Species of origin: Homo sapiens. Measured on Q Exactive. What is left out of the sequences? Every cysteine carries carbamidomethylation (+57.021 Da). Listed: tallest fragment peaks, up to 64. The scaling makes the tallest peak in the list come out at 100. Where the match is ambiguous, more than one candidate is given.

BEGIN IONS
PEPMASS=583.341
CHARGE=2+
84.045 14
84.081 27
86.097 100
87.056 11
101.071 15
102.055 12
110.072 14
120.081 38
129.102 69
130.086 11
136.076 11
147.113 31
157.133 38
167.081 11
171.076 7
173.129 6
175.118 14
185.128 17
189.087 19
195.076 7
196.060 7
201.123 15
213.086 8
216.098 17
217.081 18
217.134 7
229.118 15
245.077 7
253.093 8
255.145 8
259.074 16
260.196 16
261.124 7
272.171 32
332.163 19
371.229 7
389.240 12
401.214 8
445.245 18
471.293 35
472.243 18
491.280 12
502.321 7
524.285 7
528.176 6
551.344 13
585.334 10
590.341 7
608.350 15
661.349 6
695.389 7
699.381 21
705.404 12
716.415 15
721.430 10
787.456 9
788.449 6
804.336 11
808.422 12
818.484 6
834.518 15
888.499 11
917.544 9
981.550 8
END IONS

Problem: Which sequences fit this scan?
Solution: ALM(ox)LLHPNIK [99%]

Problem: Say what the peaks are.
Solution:
- 147.113: y1
- 260.196: y2
- 471.293: y4
- 608.350: y5
- 721.430: y6
- 834.518: y7
- 981.550: y8
- 491.280: y8^2
- 185.128: b2
- 332.163: b3
- 445.245: b4
- 695.389: b6
- 129.102: y1-H2O
- 130.086: y1-NH3
- 917.544: y8-CH4SO
- 157.133: a2
- 551.344: precursor-CH4SO^2
- 84.081: immonium K-NH3
- 86.097: immonium L/I
- 87.056: immonium N
- 110.072: immonium H

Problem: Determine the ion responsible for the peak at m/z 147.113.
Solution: The ion y1 gives the peak at m/z 147.113; it corresponds to the last residue (K), charge 1+.

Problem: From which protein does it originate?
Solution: Phospholipase D2 (PLD2, O14939), residues 419 to 428.

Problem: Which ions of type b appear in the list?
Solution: b2, b3, b4 and b6.

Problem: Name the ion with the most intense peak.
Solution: Identity of m/z 86.097: immonium L/I - the immonium ion of leucine or isoleucine.